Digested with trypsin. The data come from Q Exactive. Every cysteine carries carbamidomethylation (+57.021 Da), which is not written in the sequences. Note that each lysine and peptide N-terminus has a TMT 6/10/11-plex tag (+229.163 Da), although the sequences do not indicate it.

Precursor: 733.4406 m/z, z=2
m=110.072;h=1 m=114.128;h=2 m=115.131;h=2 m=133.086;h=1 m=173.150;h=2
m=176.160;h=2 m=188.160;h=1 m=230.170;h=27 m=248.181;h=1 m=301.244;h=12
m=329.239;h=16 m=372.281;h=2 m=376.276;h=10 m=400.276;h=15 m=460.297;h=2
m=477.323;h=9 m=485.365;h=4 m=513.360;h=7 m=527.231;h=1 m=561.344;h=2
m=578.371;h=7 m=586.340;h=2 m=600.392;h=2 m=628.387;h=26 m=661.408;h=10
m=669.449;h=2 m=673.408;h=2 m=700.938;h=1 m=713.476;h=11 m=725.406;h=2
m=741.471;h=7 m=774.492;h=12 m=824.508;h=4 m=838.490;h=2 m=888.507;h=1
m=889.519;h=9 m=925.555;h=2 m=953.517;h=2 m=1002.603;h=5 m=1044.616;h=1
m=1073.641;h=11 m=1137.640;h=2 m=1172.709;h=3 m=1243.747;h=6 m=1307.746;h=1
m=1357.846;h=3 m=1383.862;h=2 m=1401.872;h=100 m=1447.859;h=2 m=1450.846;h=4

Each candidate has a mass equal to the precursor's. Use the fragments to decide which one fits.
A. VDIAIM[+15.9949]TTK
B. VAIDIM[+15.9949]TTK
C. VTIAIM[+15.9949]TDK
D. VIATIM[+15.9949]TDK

B; VAIDIM[+15.9949]TTK.

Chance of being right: 0.99
Ion assignments: 230.170 is whole tag; 301.244 is a(1); 329.239 is b(1); 372.281 is a(2); 376.276 is y(1); 400.276 is b(2); 460.297 is y(2)-NH3; 477.323 is y(2); 485.365 is a(3); 513.360 is b(3); 561.344 is y(3)-NH3; 578.371 is y(3); 600.392 is a(4); 628.387 is b(4); 661.408 is y(4)-CH4SO; 713.476 is a(5); 725.406 is y(4); 741.471 is b(5); 774.492 is y(5)-CH4SO; 824.508 is b(6)-CH4SO; 838.490 is y(5); 888.507 is b(6); 889.519 is y(6)-CH4SO; 925.555 is b(7)-CH4SO; 953.517 is y(6); 1002.603 is y(7)-CH4SO; 1073.641 is y(8)-CH4SO; 1137.640 is y(8)